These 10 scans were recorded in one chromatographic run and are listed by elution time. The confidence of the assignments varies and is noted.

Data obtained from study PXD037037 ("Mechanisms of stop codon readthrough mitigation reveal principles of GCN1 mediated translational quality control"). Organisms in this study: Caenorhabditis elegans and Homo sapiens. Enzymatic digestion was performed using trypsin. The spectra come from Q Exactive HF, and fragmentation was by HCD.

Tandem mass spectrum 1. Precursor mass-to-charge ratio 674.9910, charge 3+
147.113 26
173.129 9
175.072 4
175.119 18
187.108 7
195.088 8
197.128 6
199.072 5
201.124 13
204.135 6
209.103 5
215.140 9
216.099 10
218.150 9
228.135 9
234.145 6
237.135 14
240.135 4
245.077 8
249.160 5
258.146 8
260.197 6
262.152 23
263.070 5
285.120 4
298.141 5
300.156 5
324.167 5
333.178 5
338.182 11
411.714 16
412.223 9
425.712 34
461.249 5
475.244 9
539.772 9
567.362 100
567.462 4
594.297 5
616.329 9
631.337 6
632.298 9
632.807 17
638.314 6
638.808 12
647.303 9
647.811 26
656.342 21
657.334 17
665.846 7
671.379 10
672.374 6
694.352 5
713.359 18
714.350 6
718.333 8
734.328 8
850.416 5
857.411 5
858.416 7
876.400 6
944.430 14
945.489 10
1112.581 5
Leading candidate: RATTPEGHVEPVNDNEEK picked at isotope +1 (0.85) / other (0.15)
Matched peaks:
y1 147.113
y8 944.430
b6 656.342
b7 713.359
b8 850.416
b8^2 425.712
b9^2 475.244
b10^2 539.772
y2-H2O 258.146
int(TTP) 300.156

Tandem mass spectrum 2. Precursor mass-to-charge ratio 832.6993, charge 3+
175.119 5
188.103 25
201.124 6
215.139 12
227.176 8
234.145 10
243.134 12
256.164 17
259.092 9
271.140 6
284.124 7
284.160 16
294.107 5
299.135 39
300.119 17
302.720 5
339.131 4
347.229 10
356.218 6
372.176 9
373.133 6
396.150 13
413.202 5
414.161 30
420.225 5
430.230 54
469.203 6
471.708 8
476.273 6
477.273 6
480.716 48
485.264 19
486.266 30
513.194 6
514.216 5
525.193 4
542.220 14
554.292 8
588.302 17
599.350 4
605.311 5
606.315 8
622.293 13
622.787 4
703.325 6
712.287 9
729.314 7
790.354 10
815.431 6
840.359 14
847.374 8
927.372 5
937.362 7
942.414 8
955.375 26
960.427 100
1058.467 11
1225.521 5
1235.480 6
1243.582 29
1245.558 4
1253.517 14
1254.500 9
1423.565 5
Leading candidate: GGP[Oxidation]GEP[Oxidation]GQDGAP[Oxidation]GQP[Oxidation]GLP[Oxidation]GSDGTPGEK (0.35) / other (0.65)
Matched peaks:
y4 430.230
y6 588.302
y7 703.325
y8 790.354
y9 847.374
y10 960.427
y10^2 480.716
y13 1243.582
y13^2 622.293
b5 414.161
b8 712.287
b11 955.375
b14 1253.517
b16 1423.565
y4-NH3 413.202
y10-H2O 942.414
y10-H2O^2 471.708
b5-H2O 396.150
b11-H2O 937.362
b14-H2O 1235.480
int(PGE) 284.124
int(P[Oxidation]GL) 284.160
int(P[Oxidation]GQ) 299.135
int(P[Oxidation]GE) 300.119
int(P[Oxidation]GSD) 373.133
int(P[Oxidation]GQP[Oxidation]G) 469.203
int(P[Oxidation]GQDGA) 542.220

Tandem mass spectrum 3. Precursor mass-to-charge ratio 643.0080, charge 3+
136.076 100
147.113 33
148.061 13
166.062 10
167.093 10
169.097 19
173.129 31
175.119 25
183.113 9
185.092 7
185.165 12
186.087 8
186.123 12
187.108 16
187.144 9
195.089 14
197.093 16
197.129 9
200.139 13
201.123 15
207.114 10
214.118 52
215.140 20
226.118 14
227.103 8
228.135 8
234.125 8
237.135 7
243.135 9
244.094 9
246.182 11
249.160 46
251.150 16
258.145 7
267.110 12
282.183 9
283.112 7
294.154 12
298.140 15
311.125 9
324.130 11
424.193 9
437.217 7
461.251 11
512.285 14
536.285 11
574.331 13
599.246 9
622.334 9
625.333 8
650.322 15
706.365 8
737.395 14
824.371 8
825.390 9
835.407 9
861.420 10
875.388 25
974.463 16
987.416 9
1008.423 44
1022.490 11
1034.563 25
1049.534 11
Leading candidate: no confident match

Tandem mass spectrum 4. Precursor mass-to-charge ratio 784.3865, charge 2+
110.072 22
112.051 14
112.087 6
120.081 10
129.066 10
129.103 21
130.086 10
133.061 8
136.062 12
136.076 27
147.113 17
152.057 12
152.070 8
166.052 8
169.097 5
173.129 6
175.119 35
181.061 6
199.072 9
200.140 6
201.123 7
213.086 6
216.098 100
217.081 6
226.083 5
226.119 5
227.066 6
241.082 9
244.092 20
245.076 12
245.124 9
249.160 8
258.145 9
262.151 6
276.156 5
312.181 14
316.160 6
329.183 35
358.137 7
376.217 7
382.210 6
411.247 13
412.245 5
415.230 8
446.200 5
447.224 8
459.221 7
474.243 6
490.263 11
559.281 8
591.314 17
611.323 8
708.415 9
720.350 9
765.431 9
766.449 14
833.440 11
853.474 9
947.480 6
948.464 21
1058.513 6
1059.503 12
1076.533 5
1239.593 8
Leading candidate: TNLYQN[Deamidated]LETNTQK (0.95)
Matched peaks:
y1 147.113
y3 376.217
y4 490.263
y5 591.314
y6 720.350
y7 833.440
y8 948.464
y9 1076.533
y10 1239.593
b2 216.098
b3 329.183
y1-H2O 129.103
y1-NH3 130.086
y2-NH3 258.145
y9-H2O 1058.513
y9-NH3 1059.503
b2-NH3 199.072
int(QN[Deamidated]) 244.092
imm. Y 136.076

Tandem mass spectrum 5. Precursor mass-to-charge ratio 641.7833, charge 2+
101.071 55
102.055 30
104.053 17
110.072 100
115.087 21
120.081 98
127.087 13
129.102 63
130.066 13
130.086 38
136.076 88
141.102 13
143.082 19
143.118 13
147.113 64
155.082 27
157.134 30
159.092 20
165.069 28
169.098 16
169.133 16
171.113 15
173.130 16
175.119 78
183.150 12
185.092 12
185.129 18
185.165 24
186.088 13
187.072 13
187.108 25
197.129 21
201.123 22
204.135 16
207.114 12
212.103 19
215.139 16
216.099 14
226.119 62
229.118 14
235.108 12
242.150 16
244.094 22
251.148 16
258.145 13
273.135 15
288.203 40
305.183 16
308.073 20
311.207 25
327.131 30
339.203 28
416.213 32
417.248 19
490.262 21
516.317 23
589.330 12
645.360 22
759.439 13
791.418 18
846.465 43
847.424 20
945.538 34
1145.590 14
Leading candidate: M[Oxidation]C[Carbamidomethyl]QW[Oxidation]EVEIR (0.40) / other (0.60)
Matched peaks:
y1 175.119
y2 288.203
y3 417.248
y4 516.317
y5 645.360
y6 847.424
b2 308.073
imm. Q 101.071
imm. E 102.055
imm. M 104.053
imm. W 159.092

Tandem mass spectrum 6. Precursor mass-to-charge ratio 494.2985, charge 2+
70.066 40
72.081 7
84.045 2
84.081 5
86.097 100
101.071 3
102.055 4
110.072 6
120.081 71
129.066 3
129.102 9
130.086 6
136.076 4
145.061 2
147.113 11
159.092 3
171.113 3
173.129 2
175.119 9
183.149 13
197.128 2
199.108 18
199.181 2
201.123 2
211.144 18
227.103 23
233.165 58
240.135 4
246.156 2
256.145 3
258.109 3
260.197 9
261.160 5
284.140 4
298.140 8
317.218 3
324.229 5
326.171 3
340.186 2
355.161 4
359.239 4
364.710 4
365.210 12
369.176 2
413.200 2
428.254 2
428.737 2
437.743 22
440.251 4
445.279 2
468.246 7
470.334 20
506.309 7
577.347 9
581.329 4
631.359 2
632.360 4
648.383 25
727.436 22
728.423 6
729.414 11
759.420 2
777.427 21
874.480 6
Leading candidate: FIGAEPLIK (0.35) / other (0.65)
Matched peaks:
y1 147.113
y2 260.197
y4 470.334
y7 727.436
b2 261.160
y1-H2O 129.102
y1-NH3 130.086
a2 233.165
int(GA-CO) 101.071
int(GA) 129.066
int(IG) 171.113
int(PL-CO) 183.149
int(EP-CO) 199.108
int(PL) 211.144
int(EP) 227.103
int(GAE) 258.109
int(AEP) 298.140
int(PLI) 324.229
int(EPL) 340.186
int(GAEP) 355.161
imm. P 70.066
imm. E-H2O 84.045
imm. K-NH3 84.081
imm. L/I 86.097
imm. E 102.055
imm. F 120.081

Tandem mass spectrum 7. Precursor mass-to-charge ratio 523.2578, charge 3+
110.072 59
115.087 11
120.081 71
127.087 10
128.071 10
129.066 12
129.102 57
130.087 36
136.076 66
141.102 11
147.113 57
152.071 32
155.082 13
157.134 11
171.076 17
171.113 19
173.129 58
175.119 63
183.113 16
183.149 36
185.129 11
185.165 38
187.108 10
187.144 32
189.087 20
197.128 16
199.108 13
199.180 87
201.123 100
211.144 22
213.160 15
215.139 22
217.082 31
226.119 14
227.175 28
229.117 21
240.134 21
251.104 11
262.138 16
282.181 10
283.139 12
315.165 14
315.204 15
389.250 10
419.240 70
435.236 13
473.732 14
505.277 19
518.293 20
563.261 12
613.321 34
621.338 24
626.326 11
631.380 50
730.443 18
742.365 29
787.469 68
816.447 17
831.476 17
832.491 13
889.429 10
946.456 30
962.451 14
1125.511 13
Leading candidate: unidentified

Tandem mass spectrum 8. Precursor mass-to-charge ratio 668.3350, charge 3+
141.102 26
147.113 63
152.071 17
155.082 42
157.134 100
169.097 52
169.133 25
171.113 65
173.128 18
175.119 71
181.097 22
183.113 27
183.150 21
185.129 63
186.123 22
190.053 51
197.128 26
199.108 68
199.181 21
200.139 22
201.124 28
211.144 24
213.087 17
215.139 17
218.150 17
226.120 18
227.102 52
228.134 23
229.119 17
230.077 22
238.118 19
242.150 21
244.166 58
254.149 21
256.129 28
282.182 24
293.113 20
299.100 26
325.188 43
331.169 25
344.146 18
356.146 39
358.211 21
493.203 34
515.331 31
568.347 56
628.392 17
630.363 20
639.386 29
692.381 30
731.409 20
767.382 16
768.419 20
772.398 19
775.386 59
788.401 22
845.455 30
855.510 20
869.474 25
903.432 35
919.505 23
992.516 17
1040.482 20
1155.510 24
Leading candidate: no peptide assigned

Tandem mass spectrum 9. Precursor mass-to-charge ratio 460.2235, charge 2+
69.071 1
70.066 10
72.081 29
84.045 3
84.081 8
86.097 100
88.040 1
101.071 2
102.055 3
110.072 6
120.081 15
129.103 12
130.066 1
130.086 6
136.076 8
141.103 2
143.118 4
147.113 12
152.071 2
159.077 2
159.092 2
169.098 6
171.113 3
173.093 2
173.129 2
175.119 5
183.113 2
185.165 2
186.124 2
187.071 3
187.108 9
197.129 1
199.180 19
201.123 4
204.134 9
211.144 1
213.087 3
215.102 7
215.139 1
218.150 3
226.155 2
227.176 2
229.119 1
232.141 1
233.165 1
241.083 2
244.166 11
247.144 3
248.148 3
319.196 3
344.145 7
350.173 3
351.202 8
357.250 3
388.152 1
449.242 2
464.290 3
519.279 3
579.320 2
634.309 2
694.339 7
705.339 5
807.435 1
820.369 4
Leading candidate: VDADAETAK (0.99)
Matched peaks:
y1 147.113
y2 218.150
y3 319.196
y5 519.279
y6 634.309
y7 705.339
y8 820.369
b2 215.102
y1-H2O 129.103
y1-NH3 130.086
y2-NH3 201.123
a2 187.108
imm. V 72.081
imm. E-H2O 84.045
imm. K-NH3 84.081
imm. D 88.040
imm. E 102.055

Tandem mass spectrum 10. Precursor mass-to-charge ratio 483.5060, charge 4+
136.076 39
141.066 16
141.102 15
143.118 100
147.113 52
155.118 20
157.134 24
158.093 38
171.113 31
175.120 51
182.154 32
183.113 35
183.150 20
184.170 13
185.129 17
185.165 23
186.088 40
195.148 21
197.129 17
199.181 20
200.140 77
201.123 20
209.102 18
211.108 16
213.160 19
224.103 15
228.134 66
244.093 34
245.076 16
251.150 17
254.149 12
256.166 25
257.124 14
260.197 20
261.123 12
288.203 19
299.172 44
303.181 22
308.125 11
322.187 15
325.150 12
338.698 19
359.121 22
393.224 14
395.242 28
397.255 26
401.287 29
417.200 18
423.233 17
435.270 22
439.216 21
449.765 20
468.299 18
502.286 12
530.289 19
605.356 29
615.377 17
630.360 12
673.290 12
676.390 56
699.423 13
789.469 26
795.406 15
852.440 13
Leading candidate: unknown